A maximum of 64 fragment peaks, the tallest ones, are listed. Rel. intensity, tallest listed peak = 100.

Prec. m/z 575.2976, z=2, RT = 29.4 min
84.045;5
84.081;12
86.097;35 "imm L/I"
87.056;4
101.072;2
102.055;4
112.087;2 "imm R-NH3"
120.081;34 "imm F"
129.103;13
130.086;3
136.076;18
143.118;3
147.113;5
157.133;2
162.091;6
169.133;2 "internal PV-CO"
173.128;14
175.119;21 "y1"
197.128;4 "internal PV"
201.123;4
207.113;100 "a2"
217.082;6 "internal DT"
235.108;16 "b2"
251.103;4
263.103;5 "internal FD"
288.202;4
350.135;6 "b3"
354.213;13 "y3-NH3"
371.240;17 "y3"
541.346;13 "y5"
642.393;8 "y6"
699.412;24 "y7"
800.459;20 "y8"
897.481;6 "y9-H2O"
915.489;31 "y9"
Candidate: SFDTGTGLPVR
Match probability: 0.99
Next best: none
Mods: none
Elemental formula: C50H80N14O17
Theoretical neutral mass: 1148.5826 Da
Mass error: -1.7 ppm
Cleavages seen: 7 of 10
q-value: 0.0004
From protein: Coatomer subunit beta' (LMXM_32_3210, E9B4G0)
Location: 52-62
Taxon: Leishmania mexicana
Measured neutral mass: 1148.581 Da

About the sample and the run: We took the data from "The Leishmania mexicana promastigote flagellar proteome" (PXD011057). Taxon: Leishmania mexicana MHOM/GT/2001/U1103. Sample conditions: run type: fraction series; time: promastigote stage; material: deflagellated cell bodies; extract: detergent-soluble (1% octylglucoside supernatant); fraction: gel slice 3. Protein digestion was performed with trypsin. The data come from Q Exactive.